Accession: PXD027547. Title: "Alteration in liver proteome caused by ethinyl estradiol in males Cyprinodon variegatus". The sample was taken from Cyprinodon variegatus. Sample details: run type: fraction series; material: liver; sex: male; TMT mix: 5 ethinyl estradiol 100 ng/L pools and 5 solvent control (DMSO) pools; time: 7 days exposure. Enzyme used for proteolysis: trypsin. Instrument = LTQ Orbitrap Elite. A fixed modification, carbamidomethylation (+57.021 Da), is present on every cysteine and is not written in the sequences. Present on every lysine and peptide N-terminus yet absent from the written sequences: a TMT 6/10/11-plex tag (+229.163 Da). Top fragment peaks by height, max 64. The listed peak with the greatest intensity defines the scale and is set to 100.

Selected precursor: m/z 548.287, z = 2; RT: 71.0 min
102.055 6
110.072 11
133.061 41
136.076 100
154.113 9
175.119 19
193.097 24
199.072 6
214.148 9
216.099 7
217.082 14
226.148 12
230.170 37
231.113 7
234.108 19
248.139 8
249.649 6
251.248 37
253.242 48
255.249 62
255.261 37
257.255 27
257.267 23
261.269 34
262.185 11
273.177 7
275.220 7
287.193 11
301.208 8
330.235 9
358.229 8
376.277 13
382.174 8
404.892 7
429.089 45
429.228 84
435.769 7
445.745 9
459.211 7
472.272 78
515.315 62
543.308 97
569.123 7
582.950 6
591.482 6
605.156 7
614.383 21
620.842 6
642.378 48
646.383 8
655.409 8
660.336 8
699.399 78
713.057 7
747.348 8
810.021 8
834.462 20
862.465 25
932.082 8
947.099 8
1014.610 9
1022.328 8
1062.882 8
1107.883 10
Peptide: GANAVGYTN (prob. 0.99)
Modifications: only the fixed ones
Monoisotopic mass: 1094.5559 Da
Matched intensity: 48%
Cleavages seen: 8 of 8
Order not shown by the fragments: none
Identified fragments:
| m/z | ion |
|---|---|
| 133.06 | y_1+ |
| 136.08 | immonium Y |
| 216.10 | y_2-H2O+ |
| 217.08 | y_2-NH3+ |
| 230.17 | intact tag |
| 234.11 | y_2+ |
| 287.19 | b_1+ |
| 330.24 | a_2+ |
| 358.23 | b_2+ |
| 472.27 | b_3+ |
| 515.32 | a_4+ |
| 543.31 | b_4+ |
| 614.38 | a_5+ |
| 642.38 | b_5+ |
| 699.40 | b_6+ |
| 834.46 | a_7+ |
| 862.47 | b_7+ |